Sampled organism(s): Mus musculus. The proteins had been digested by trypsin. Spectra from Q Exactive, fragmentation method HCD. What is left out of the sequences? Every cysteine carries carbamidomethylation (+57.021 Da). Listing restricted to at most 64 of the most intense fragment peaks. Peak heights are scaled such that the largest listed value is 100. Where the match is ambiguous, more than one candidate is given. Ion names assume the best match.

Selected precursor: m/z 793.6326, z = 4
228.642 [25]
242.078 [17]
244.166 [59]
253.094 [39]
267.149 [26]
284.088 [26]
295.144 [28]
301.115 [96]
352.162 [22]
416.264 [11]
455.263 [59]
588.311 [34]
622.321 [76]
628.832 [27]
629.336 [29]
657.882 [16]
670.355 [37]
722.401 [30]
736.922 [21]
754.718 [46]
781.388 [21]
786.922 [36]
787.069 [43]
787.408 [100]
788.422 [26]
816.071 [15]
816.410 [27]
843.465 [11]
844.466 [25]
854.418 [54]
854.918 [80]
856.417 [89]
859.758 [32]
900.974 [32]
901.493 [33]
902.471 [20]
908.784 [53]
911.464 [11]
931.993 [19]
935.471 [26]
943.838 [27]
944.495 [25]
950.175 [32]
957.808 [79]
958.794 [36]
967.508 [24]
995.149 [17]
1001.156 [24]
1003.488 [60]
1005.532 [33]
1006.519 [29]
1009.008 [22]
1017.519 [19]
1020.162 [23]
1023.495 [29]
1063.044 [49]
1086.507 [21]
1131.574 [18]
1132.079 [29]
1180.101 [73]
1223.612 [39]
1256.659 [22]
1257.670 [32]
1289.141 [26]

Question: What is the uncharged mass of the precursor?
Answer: Subtract 1.00728 from the m/z and multiply the result by 4: 3170.501 Da.

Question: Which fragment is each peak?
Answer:
244.166  y2 +PK
455.263  y4 +PN
670.355  y6 +SQ
856.417  y8 +GE
1003.488  y9 +F
931.993  y16++
1005.532  y17++ +F
1063.044  y18++ +D
1131.574  y19++ +H
754.718  y19+++
1180.101  y20++ +P
787.069  y20+++
1223.612  y21++ +S
1289.141  y22++ +M
859.758  y22+++
908.784  y23+++ +F
957.808  y24+++ +F
301.115  b3 +NGE
781.388  y7-H2O
284.088  b3-NH3
253.094  HD internal
267.149  FF-CO internal
295.144  FF internal
787.408  y20+++ iso1
1132.079  y19++ iso1

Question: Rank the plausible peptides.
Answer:
  NGEFFMSPHDFVTRYLNIFGESQPNPK (99%)

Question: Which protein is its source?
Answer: Electrogenic aspartate/glutamate antiporter SLC25A13, mitochondrial (Slc25a13, Q9QXX4), residues 30 to 56.